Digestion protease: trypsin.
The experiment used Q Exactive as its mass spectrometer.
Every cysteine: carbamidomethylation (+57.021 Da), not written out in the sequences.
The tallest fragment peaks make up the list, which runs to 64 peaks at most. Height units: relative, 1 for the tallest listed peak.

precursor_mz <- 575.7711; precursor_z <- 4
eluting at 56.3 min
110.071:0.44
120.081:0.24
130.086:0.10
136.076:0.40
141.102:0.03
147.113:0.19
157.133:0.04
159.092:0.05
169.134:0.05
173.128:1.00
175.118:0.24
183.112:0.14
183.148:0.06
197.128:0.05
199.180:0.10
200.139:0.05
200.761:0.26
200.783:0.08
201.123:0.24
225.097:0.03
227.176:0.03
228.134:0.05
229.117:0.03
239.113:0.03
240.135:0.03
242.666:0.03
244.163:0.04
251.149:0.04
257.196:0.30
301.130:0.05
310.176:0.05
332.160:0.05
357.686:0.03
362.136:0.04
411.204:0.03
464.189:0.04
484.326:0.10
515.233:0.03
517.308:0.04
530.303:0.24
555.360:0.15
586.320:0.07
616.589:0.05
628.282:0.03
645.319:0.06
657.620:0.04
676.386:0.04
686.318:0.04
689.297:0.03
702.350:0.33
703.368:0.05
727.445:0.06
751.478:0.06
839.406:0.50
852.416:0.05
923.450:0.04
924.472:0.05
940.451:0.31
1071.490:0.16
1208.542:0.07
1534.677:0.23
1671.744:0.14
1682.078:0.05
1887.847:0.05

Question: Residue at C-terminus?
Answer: Residue: arginine (R).

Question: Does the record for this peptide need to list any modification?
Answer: No, nothing to report.

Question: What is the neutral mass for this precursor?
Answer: Taking the proton mass 1.00728 off the m/z and then multiplying by 4 gives 2299.055 Da.

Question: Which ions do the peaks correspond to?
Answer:
y1+ +R	175.118
y4+ +LQN	530.303
y5+ +D	645.319
y6+ +G	702.350
y7+ +H	839.406
y8+ +T	940.451
y9+ +M	1071.490
y10+ +H	1208.542
y11++ +Y	686.318
y12+ +Y	1534.677
y13+ +H	1671.744
b2+ +SL	201.123
y7-H2O++	411.204
y8-NH3+	923.450
b2-H2O+	183.112
a2+	173.128
int(LL-CO)	199.180
int(LN-CO)	200.139
int(SH)	225.097
int(LL)	227.176
int(LN)	228.134
int(DL)	229.117
int(TH)	239.113
int(HY)	301.130
int(HYY)	464.189
immonium H	110.071
immonium Y	136.076

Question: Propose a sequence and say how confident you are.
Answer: SLLNNSHYYHMTHGDLQNR, high, 99%